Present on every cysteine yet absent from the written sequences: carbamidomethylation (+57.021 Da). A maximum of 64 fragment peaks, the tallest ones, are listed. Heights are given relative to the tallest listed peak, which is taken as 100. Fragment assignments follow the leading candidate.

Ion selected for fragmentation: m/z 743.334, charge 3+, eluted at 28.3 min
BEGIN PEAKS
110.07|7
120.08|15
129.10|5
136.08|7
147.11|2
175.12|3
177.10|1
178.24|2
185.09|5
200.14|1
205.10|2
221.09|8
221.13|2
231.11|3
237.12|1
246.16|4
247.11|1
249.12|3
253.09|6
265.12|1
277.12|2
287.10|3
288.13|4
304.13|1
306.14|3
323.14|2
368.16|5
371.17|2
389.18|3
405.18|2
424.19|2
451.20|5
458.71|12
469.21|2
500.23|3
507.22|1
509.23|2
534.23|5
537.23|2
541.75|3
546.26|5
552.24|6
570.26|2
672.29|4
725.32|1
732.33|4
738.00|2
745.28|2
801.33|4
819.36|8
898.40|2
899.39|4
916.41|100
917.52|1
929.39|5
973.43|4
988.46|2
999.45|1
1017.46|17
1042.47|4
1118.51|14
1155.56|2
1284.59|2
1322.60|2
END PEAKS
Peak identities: 175.12 y1, 672.29 y5, 801.33 y6, 929.39 y7, 1042.47 y8, 1155.56 y9, 1284.59 y10, 988.46 y16 2+, 253.09 b2, 745.28 b6, 537.23 b9 2+, 110.07 Imm-H, 120.08 Imm-F
Sequences that fit:
  HDFDTEKAELLQEHACER 0.90
Modified residues: only the fixed ones; Chemical formula: C93H142N28O34S; Intensity explained: 17%; Backbone bonds with an ion: 9 of 17; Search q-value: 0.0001
Probable co-eluting peptide: YGFTTPSGENGEAR (2+, m/z 743.33): 221.09 b2, 246.16 y2, 368.16 b3, 469.21 b4, 546.26 y5, 570.26 b5, 732.33 y7, 819.36 y8, 916.41 y9, 1017.46 y10, 1118.51 y11, 1322.60 y13

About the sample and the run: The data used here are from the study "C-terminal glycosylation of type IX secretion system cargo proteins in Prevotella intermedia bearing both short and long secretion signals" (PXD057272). The sample derives from Prevotella intermedia ATCC 25611 = DSM 20706. The protein sample was treated with trypsin for digestion. Spectrometer: Orbitrap Fusion Lumos.